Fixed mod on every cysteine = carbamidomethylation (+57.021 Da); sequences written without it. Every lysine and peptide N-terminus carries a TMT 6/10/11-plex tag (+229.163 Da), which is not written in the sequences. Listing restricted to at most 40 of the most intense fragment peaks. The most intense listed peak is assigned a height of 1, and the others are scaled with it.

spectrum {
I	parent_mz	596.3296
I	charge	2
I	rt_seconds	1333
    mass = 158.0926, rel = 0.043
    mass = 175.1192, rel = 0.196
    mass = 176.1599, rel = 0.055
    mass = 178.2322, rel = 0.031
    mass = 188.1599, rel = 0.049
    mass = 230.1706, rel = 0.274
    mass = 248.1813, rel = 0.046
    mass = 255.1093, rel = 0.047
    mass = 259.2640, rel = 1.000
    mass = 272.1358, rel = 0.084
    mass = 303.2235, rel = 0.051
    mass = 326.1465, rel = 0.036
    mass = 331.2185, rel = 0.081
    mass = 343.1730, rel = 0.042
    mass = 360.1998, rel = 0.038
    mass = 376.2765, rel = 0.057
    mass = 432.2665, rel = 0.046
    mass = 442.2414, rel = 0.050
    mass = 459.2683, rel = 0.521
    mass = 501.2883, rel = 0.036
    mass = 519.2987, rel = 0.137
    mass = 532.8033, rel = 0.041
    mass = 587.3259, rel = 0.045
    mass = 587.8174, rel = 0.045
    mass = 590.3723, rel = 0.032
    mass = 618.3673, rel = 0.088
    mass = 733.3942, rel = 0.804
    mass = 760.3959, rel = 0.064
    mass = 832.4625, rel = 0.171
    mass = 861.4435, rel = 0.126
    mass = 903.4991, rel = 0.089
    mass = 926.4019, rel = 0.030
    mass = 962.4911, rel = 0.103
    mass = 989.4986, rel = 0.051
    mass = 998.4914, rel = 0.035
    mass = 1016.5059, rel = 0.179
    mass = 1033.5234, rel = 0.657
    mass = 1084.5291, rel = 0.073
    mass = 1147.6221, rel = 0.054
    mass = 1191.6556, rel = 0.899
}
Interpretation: TTSVDVANR
Probability: 0.99
Molecular formula: C46[13C]4H87N14[15N]O18 | Calculated mass: 1190.6458 Da | Mass error: -1.0 ppm | Backbone bonds with an ion: 8 of 8 | Source protein: Putative ribosomal RNA large subunit methyltransferase YwbD (ywbD, P39587) | Location: 246-254 | Neutral mass: 1190.645 Da | Order not shown by the fragments: none
Peak identities:
175.1192: y1
360.1998: y3
459.2683: y4
760.3959: y7
861.4435: y8
331.2185: b1
432.2665: b2
519.2987: b3
618.3673: b4
733.3942: b5
832.4625: b6
903.4991: b7
158.0926: y1-NH3
272.1358: y2-NH3
343.1730: y3-NH3
442.2414: y4-NH3
501.2883: b3-H2O
303.2235: a1
590.3723: a4
587.3259: precursor-H2O++
587.8174: precursor-NH3++
1191.6556: precursor
230.1706: tag ion

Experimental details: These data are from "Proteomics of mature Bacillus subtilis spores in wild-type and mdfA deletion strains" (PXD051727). In terms of species, the sample is from Bacillus subtilis PY79. Recorded for this sample: strain: PY79; material: mature spores; extract: high pH reversed-phase peptide fraction; fraction: 2. The digesting enzyme was trypsin. What were the spectra measured on? Orbitrap Fusion.